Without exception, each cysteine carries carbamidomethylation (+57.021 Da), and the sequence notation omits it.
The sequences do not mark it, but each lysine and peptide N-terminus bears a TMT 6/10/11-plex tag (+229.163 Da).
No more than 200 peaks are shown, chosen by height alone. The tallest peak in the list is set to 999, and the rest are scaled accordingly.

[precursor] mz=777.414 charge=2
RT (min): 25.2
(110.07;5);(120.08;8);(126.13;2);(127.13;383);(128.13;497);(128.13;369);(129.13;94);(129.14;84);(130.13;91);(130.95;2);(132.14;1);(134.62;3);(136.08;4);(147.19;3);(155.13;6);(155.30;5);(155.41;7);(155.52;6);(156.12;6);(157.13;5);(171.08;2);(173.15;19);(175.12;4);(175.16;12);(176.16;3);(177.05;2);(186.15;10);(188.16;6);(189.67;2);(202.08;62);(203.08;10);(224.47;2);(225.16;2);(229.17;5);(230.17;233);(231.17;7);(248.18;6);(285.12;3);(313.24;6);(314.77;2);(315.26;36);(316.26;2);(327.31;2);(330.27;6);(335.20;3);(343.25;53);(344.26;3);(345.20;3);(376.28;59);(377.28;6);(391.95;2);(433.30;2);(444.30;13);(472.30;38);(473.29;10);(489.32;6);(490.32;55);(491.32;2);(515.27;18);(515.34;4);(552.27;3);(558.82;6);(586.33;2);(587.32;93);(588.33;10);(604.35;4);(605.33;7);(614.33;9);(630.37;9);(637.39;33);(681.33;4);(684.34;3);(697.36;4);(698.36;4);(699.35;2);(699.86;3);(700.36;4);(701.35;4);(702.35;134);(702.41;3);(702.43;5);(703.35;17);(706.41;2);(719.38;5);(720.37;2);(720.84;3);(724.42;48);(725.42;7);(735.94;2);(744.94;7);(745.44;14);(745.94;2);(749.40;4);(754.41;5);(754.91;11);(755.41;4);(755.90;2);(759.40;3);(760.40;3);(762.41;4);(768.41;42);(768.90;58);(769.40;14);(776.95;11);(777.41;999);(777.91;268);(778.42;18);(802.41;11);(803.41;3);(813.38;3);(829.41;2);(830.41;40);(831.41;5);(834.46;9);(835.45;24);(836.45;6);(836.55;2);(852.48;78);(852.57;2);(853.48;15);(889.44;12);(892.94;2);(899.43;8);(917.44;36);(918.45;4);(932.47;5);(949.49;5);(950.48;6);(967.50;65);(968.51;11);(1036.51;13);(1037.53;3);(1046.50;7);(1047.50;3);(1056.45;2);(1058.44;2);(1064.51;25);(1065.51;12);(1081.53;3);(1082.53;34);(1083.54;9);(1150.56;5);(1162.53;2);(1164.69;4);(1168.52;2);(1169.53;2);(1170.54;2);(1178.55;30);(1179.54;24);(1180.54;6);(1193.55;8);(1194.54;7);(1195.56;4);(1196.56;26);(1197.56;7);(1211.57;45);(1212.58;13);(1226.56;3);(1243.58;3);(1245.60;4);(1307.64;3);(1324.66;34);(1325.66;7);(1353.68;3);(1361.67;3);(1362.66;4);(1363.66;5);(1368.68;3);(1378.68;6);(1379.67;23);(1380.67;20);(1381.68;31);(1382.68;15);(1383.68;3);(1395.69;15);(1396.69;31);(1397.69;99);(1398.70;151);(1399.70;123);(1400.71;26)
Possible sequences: {"LEDDQSFNK": "very strong"}
Mods: only the fixed ones | Elemental formula: C62[13C]8H110N14[15N]2O23 | Calculated mass: 1552.8139 Da | Matched intensity: 79% | Backbone bonds with an ion: 8 of 8 | Observed mass: 1552.813 Da | Residues the ladder does not order: none
Interpreted peaks:
ion	m/z
y1+	376.28
y2+	490.32
y3+	637.39
y4+	724.42
y5+	852.48
y6+	967.50
y7+	1082.53
y8+	1211.57
b1+	343.25
b2+	472.30
b3+	587.32
b4+	702.35
b5+	830.41
b6+	917.44
b7+	1064.51
b8+	1178.55
y2-NH3+	473.29
y4-H2O+	706.41
y5-H2O+	834.46
y5-NH3+	835.45
y6-H2O+	949.49
y6-NH3+	950.48
y8-H2O+	1193.55
b4-H2O+	684.34
b5-NH3+	813.38
b6-H2O+	899.43
b7-H2O+	1046.50
a1+	315.26
a2+	444.30
a5+	802.41
a6+	889.44
a7+	1036.51
a8+	1150.56
prec-H2O++	768.41
prec-NH3++	768.90
prec++	777.41
imm F	120.08
whole tag	230.17
reporter ion	126.13
reporter ion	127.13
reporter ion	128.13
reporter ion	128.13
reporter ion	129.13
reporter ion	129.14
reporter ion	130.13
whole tag 13C	231.17
a1+ 13C	316.26
b1+ 13C	344.26
y1+ 13C	377.28
y2+ 13C	491.32
b3+ 13C	588.33
b4+ 13C	703.35
y4+ 13C	725.42
prec-NH3++ 13C	769.40
prec++ 13C	777.91
prec++ 13C2	778.42
a5+ 13C	803.41
b5+ 13C	831.41
y5-NH3+ 13C	836.45
y5+ 13C	853.48
b6+ 13C	918.45
y6+ 13C	968.51
b7-H2O+ 13C	1047.50
b7+ 13C	1065.51
y7+ 13C	1083.54
y8+ 13C	1212.58

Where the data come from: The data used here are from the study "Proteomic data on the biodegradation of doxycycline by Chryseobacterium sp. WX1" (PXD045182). The analysed material came from Chryseobacterium sp. P567. Sample details: strain: WX1; material: cells; time: 24 h; medium: doxycycline degradation medium. Digestion of the proteins employed trypsin. The instrument in this experiment was Orbitrap Exploris 480; ions were fragmented by HCD.